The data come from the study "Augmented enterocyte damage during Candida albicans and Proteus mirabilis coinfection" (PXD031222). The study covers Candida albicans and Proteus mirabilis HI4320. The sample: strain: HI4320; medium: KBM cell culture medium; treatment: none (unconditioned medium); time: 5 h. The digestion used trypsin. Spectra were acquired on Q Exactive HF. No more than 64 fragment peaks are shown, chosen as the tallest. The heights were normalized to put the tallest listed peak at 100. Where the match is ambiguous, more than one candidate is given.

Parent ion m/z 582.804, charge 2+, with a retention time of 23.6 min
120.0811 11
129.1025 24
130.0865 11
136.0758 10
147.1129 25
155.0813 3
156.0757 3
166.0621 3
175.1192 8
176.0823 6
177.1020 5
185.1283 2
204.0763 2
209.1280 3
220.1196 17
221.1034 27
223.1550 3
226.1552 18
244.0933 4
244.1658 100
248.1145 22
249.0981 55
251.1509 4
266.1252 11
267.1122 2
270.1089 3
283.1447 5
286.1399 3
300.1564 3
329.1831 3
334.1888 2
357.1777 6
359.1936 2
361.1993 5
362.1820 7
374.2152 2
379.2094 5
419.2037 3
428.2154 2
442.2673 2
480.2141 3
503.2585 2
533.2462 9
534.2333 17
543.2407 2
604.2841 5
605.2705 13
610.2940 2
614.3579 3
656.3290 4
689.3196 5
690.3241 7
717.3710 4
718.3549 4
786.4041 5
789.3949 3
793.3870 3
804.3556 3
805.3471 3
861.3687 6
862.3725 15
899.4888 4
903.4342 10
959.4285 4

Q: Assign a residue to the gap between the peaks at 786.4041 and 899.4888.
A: The two peaks differ by 113.0847; this matches leucine or isoleucine (L/I), residue mass 113.0841.

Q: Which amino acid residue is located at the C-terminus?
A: Lysine, i.e. K.

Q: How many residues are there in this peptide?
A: The peptide has 11 residues.

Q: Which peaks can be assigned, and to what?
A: y(1)-18 (129.10); y(1)-17 (130.09); y(1) (147.11); int AL (185.13); int HL-28 (223.16); y(2)-18 (226.16); int GDA (244.09); y(2) (244.17); b(2)-18 (248.11); b(2)-17 (249.10); int HL (251.15); b(2) (266.13); int LGD (286.14); int DAL (300.16); int LGDA (357.18); y(3) (359.19); b(3)-18 (361.20); b(3)-17 (362.18); b(3) (379.21); b(4)-17 (419.20); b(5)-18 (533.25); b(5)-17 (534.23); b(6)-18 (604.28); b(6)-17 (605.27); y(6) (614.36); b(7)-18 (717.37); b(7)-17 (718.35); y(8) (786.40); b(8)-17 (789.39); y(9) (899.49); b(9)-18 (903.43)

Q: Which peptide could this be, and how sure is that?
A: QHLGDALADPK [0.99]
Probably mixed in: GFPGDGEEAQR/2 at m/z 581.76, with y(1) (175.12); y(3) (374.22); y(4) (503.26); y(6) (689.32); y(7) (804.36); y(8) (861.37)